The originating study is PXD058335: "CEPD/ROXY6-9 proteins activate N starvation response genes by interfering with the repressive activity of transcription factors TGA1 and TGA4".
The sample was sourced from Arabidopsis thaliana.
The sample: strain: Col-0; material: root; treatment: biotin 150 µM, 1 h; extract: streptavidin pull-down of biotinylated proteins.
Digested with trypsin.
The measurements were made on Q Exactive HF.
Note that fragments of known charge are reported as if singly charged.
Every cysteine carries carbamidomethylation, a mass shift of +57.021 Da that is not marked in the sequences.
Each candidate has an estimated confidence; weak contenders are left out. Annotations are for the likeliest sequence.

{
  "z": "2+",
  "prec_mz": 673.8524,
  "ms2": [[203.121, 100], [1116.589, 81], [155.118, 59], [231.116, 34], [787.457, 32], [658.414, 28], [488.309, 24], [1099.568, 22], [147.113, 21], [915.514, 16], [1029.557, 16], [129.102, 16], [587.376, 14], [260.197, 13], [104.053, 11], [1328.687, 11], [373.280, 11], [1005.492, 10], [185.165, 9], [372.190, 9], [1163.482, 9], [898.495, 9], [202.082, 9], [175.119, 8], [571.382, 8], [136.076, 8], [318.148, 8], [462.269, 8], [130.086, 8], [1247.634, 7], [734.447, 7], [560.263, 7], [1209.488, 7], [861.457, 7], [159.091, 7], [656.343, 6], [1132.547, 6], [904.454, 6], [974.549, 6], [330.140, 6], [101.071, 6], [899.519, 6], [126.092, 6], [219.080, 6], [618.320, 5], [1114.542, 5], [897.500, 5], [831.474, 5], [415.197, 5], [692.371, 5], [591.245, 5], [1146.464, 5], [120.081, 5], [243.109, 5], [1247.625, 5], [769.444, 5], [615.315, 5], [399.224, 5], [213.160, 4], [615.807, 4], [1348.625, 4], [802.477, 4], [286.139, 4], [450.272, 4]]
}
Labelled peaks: 147.113 = y1 +K, 260.197 = y2 +I, 373.280 = y3 +L, 488.309 = y4 +D, 587.376 = y5 +V, 658.414 = y6 +A, 787.457 = y7 +E, 915.514 = y8 +Q, 1029.557 = y9 +N, 1116.589 = y10 +S, 1247.634 = y11 +M, 231.116 = b2 +VM, 318.148 = b3 +S, 129.102 = y1-H2O, 130.086 = y1-NH3, 769.444 = y7-H2O, 897.500 = y8-H2O, 898.495 = y8-NH3, 1099.568 = y10-NH3, 615.315 = y11-H2O²⁺, 615.807 = y11-NH3²⁺, 203.121 = a2, 202.082 = int SN, 219.080 = int MS, 243.109 = int NQ, 286.139 = int AVD, 330.140 = int SNQ, 399.224 = int AVDL, 101.071 = Q immonium, 104.053 = M immonium
Putative peptide: VMSNQEAVDLIK
Certainty: near certain
Modifications: none
Elemental formula: C57H99N15O20S
Intensity explained: 66%
Bonds covered: 11 of 11
Precursor neutral mass: 1345.690 Da